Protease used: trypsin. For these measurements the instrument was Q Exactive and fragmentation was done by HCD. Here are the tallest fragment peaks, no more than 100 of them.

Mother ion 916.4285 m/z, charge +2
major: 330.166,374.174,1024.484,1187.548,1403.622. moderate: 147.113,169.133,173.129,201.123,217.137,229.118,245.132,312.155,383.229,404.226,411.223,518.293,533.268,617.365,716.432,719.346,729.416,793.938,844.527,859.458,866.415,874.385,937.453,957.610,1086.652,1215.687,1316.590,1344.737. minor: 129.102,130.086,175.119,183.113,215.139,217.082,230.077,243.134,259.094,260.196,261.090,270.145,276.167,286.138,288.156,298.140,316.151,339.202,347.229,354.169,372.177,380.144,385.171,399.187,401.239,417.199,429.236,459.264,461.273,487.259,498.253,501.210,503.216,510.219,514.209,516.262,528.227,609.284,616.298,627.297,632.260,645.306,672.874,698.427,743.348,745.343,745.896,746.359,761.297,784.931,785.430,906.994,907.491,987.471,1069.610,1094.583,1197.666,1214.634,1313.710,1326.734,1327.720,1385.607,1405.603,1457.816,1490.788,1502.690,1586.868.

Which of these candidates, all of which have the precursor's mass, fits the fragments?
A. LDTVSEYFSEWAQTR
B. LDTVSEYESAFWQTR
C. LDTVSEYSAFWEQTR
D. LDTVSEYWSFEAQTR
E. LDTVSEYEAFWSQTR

It's C: LDTVSEYSAFWEQTR.

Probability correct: 99%
Matched peaks: 175.119 -> y1 | 201.123 -> a2 | 217.082 -> int. DT | 229.118 -> b2 | 270.145 -> int. TVS-H2O | 276.167 -> y2 | 288.156 -> int. TVS | 298.140 -> int. DTV-H2O | 312.155 -> b3-H2O | 316.151 -> int. DTV | 330.166 -> b3 | 380.144 -> int. SEY | 401.239 -> a4 | 404.226 -> y3 | 411.223 -> b4-H2O | 417.199 -> int. TVSE | 429.236 -> b4 | 498.253 -> b5-H2O | 516.262 -> b5 | 533.268 -> y4 | 627.297 -> b6-H2O | 645.306 -> b6 | 719.346 -> y5 | 866.415 -> y6 | 937.453 -> y7 | 1024.484 -> y8 | 1187.548 -> y9 | 1316.590 -> y10 | 1385.607 -> y11-H2O | 1403.622 -> y11 | 1502.690 -> y12